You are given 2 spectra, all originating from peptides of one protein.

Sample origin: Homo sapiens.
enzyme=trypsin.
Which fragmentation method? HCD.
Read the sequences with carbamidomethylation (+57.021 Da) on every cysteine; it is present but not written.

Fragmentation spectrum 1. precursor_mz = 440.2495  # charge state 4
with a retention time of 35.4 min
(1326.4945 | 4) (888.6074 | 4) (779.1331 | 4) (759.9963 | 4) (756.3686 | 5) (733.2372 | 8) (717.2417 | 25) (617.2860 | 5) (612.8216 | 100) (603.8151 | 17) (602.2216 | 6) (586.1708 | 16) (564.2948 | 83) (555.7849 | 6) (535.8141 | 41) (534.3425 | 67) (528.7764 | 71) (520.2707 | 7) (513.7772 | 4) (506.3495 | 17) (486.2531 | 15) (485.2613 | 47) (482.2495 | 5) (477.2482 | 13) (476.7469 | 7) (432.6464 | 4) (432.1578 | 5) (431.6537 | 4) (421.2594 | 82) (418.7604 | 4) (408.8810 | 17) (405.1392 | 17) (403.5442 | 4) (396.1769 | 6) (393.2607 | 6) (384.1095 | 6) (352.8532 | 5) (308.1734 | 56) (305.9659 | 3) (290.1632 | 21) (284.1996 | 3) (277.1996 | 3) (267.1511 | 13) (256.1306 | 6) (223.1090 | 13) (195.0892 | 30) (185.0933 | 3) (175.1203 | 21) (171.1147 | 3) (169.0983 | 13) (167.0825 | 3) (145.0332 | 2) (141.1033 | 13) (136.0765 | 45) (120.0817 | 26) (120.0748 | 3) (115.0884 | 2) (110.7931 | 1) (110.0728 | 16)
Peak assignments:
y1 175.1203
y5 617.2860
y8²⁺ 485.2613
y9²⁺ 528.7764
y9³⁺ 352.8532
y10²⁺ 564.2948
y11²⁺ 612.8216
y11³⁺ 408.8810
b2 195.0892
b3 308.1734
b4 421.2594
b5 534.3425
y6-NH3 756.3686
y8-NH3²⁺ 476.7469
y10-NH3²⁺ 555.7849
y11-H2O²⁺ 603.8151
b3-H2O 290.1632
a4 393.2607
a5 506.3495
int(PA-CO) 141.1033
int(SP-H2O) 167.0825
int(PA) 169.0983
int(GL) 171.1147
int(SP) 185.0933
int(PAS) 256.1306
int(GLL) 284.1996
imm(H) 110.0728
Top candidate: HGLLLPASPVRMHSSR (confident, 99%)

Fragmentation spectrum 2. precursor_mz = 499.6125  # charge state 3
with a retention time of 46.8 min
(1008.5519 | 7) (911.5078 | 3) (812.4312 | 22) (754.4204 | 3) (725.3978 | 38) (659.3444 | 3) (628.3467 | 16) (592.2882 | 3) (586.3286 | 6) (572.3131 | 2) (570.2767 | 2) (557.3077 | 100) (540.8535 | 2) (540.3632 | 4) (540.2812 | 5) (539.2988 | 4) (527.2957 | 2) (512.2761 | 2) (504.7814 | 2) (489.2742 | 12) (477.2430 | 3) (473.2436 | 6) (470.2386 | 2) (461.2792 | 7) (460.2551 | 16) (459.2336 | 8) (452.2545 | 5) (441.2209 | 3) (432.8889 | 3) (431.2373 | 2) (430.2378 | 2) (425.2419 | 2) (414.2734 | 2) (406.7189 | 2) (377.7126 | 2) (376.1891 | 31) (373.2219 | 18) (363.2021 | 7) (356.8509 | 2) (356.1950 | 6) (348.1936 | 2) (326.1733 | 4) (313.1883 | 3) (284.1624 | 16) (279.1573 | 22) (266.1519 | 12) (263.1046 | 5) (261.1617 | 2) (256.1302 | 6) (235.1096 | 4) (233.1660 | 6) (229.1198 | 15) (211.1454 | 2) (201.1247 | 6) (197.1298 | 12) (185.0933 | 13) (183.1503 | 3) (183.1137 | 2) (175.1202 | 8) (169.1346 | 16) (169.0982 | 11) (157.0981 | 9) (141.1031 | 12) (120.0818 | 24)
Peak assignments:
y1 175.1202
y3 373.2219
y4 460.2551
y5 557.3077
y5²⁺ 279.1573
y6 628.3467
y7 725.3978
y7²⁺ 363.2021
y8 812.4312
y8²⁺ 406.7189
y9 911.5078
y10 1008.5519
y10²⁺ 504.7814
b2 229.1198
b3 376.1891
b4 489.2742
b5 586.3286
y3-NH3 356.1950
y5-H2O 539.2988
y5-NH3 540.2812
b7-H2O 754.4204
a2 201.1247
a3 348.1936
a4 461.2792
int(PA-CO) 141.1031
int(SP-CO) 157.0981
int(PA) 169.0982
int(PV-CO) 169.1346
int(IP-CO) 183.1503
int(SP) 185.0933
int(PV) 197.1298
int(IP) 211.1454
int(FI-CO) 233.1660
int(DF-CO) 235.1096
int(SPA) 256.1302
int(FI) 261.1617
int(DF) 263.1046
int(PAP) 266.1519
int(PVS) 284.1624
int(PVSPA) 452.2545
int(DFIP) 473.2436
imm(F) 120.0818
Top candidate: IDFIPVSPAPSPTR (confident, 99%)

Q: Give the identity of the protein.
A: PPP2R1A-PPP2R2A-interacting phosphatase regulator 1 (PABIR1, Q96E09).

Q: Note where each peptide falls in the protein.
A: HGLLLPASPVRMHSSR (69-84), IDFIPVSPAPSPTR (137-150).

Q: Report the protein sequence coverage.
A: The covered part amounts to 30 of 287 residues (10%).